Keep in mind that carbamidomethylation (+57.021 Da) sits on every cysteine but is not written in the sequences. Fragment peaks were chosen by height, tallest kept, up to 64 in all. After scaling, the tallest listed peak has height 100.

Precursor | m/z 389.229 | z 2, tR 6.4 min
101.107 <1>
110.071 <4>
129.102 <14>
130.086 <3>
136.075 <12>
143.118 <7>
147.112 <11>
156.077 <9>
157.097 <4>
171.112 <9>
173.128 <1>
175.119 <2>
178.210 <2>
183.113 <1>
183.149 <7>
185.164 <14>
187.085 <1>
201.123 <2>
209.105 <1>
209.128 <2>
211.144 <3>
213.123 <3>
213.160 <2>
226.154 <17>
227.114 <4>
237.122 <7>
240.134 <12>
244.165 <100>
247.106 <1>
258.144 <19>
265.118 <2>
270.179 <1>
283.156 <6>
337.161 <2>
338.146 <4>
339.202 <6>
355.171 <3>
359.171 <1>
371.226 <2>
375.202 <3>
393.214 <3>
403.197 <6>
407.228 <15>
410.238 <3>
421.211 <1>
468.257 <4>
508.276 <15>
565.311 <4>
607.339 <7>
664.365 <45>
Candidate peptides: {"LGVTYPK": 0.99}
Modifications: none
Calculated monoisotopic mass: 776.4432 Da
Intensity explained: 76%
Backbone bonds with an ion: 6 of 6
Residues the ladder does not order: none
Fragment assignments: 101.107 = immonium K; 129.102 = y1-H2O; 130.086 = y1-NH3; 136.075 = immonium Y; 143.118 = a2; 147.112 = y1; 157.097 = internal GV; 171.112 = b2; 173.128 = internal VT-CO; 183.113 = internal VT-H2O; 201.123 = internal VT; 226.154 = y2-H2O; 237.122 = internal TY-CO; 240.134 = internal GVT-H2O; 244.165 = y2; 247.106 = internal TY-H2O; 258.144 = internal GVT; 265.118 = internal TY; 270.179 = b3; 371.226 = b4; 407.228 = y3; 421.211 = internal GVTY; 508.276 = y4; 607.339 = y5; 664.365 = y6

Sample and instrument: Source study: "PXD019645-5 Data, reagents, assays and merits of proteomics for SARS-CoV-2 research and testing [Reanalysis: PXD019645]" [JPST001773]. Digestion enzyme: trypsin. The data come from Orbitrap Fusion Lumos.